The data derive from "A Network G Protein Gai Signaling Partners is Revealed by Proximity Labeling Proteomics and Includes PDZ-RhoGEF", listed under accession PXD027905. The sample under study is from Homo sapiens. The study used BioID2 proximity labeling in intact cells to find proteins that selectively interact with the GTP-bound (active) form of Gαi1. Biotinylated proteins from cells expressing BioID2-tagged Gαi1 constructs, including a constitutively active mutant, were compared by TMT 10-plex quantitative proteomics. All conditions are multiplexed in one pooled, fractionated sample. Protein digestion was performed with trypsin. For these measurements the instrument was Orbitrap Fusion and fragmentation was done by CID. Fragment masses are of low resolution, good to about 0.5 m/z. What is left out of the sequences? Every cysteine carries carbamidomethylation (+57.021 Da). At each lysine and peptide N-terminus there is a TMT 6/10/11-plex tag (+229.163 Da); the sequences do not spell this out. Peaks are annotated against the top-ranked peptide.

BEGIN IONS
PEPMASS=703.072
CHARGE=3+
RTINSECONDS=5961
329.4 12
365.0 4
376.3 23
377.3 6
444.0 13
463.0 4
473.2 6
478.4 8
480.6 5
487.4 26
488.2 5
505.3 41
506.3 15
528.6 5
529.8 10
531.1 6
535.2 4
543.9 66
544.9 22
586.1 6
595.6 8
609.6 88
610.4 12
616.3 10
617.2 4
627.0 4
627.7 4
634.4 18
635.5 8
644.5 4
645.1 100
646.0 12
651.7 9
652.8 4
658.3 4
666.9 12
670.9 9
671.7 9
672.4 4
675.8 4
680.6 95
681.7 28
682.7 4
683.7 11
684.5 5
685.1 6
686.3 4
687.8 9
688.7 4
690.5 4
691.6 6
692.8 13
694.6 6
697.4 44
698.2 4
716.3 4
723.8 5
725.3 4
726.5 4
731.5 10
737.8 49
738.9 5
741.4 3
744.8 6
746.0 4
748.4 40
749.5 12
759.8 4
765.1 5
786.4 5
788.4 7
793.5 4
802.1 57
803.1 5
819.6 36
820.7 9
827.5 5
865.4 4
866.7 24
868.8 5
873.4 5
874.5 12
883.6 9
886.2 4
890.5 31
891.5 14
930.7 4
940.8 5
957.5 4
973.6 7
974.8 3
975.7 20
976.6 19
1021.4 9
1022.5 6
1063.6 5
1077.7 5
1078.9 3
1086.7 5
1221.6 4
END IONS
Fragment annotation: 376.3 -> y1 | 377.3 -> y1 iso1 | 444.0 -> b4++ | 487.4 -> y2-H2O or b5++ | 505.3 -> y2 | 506.3 -> y2 iso1 | 543.9 -> b6++ | 609.6 -> b7++ | 616.3 -> y3-H2O | 617.2 -> y3-H2O iso1 | 634.4 -> y3 | 635.5 -> y3 iso1 | 645.1 -> b8++ | 666.9 -> y10-H2O++ | 675.8 -> y10++ | 680.6 -> b9++ | 697.4 -> p-H2O+++ | 725.3 -> y11++ | 731.5 -> y4-NH3 | 737.8 -> b10++ | 748.4 -> y4 | 749.5 -> y4 iso1 | 802.1 -> b11++ | 819.6 -> y5 | 820.7 -> y5 iso1 | 866.7 -> b12++ | 890.5 -> y6 | 891.5 -> y6 iso1 | 973.6 -> b5 | 1021.4 -> y7 | 1022.5 -> y7 iso1 | 1086.7 -> b6 | 1221.6 -> y9
Sequence: KAVESLMAANEEK
Match probability: 99%
Modified residues: only the fixed ones
Calculated monoisotopic mass: 2106.1963 Da
Share of listed intensity explained: 66%
Cleavages seen: 11 of 12
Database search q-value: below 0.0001
From protein: Liprin-beta-1 (PPFIBP1, Q86W92)
Position in protein: 310-322
Organism: Homo sapiens
Neutral mass: 2106.194 Da